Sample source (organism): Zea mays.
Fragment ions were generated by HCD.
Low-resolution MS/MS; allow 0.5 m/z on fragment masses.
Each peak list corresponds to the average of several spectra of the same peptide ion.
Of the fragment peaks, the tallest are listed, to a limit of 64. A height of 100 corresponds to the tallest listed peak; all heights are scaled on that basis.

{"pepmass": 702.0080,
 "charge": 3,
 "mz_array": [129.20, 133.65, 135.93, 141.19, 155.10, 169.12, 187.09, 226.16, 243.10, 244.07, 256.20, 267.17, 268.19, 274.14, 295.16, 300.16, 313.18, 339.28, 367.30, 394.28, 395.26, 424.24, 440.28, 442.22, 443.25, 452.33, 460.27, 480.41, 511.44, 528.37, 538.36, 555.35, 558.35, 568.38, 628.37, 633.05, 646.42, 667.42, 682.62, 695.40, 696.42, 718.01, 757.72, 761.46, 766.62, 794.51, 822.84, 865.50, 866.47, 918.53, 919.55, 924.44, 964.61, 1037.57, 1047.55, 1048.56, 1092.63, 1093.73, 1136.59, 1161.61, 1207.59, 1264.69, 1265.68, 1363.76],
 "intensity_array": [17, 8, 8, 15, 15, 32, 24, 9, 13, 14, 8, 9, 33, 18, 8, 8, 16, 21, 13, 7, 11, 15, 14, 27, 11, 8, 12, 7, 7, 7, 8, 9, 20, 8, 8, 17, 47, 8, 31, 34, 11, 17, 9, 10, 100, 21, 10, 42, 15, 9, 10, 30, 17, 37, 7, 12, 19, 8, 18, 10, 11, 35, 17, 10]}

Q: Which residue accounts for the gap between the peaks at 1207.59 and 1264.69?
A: With a residue mass of 57.02, glycine (G) matches the gap of 57.10.

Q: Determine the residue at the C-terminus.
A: That is arginine (R).

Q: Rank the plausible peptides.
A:
1. EGSGEIPAVGDQVAVHYYGR - very high, 99%

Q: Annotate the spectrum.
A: 395.26 (y(3) +YGR), 558.35 (y(4) +Y), 695.40 (y(5) +H), 794.51 (y(6) +V), 865.50 (y(7) +A), 964.61 (y(8) +V), 1092.63 (y(9) +Q), 1207.59 (y(10) +D), 1264.69 (y(11) +G), 633.05 (y(11)(2+)), 1363.76 (y(12) +V), 682.62 (y(12)(2+)), 718.01 (y(13)(2+) +A), 766.62 (y(14)(2+) +P), 511.44 (y(14)(3+)), 822.84 (y(15)(2+) +I), 187.09 (b(2) +EG), 274.14 (b(3) +S), 460.27 (b(5) +GE), 169.12 (b(2)-H2O), 256.20 (b(3)-H2O), 313.18 (b(4)-H2O), 442.22 (b(5)-H2O), 555.35 (b(6)-H2O), 440.28 (b(10)-H2O(2+)), 696.42 (y(5) isotope), 866.47 (y(7) isotope), 1093.73 (y(9) isotope), 1265.68 (y(11) isotope)

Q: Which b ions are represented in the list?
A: b2, b3 and b5.